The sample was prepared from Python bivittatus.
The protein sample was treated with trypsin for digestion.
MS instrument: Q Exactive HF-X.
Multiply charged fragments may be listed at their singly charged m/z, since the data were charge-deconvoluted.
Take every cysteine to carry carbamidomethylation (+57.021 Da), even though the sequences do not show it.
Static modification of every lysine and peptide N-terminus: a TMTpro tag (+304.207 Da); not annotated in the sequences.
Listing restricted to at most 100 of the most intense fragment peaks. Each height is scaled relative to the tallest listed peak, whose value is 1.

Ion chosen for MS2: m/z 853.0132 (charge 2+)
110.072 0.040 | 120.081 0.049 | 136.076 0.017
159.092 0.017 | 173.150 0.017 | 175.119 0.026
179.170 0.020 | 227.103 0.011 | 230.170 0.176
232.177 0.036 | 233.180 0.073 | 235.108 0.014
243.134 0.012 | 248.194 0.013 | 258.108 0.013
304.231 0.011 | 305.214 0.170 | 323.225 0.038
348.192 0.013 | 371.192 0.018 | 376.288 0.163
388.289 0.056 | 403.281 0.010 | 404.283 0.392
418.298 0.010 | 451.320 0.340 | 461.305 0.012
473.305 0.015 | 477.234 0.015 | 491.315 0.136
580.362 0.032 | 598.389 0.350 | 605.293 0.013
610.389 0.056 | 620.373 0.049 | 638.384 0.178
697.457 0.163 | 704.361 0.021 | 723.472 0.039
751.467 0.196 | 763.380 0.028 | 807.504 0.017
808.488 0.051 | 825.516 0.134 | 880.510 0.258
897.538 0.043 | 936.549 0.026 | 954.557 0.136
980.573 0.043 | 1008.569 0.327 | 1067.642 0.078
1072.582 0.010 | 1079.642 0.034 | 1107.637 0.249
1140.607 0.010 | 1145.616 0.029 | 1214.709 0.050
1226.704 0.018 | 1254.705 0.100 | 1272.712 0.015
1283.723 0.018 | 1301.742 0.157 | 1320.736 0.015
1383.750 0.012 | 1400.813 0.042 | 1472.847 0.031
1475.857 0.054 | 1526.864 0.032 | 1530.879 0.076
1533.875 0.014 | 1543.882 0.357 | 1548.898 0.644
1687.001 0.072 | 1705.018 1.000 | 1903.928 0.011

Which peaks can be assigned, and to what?
451.32 y(1) +K | 598.39 y(2) +F | 697.46 y(3) +V | 825.52 y(4) +Q | 954.56 y(5) +E | 1067.64 y(6) +L | 1214.71 y(7) +F | 1301.74 y(8) +S | 404.28 b(1) +V | 491.32 b(2) +S | 638.38 b(3) +F | 751.47 b(4) +L | 880.51 b(5) +E | 1008.57 b(6) +Q | 1107.64 b(7) +V | 1254.71 b(8) +F | 807.50 y(4)-H2O | 808.49 y(4)-NH3 | 936.55 y(5)-H2O | 1283.72 y(8)-H2O | 473.31 b(2)-H2O | 620.37 b(3)-H2O | 376.29 a(1) | 610.39 a(3) | 723.47 a(4) | 980.57 a(6) | 1079.64 a(7) | 1226.70 a(8) | 1705.02 parent | 235.11 int SF | 243.13 int LE | 258.11 int EQ | 348.19 int SFL | 371.19 int LEQ | 477.23 int SFLE | 120.08 imm. F | 305.21 tag ion

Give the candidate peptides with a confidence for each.
VSFLEQVFK 99%

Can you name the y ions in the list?
y1, y2, y3, y4, y5, y6, y7 and y8.

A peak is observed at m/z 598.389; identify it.
Ion y(2) is the peak at m/z 598.389: the last 2 residues (FK), charge 1+.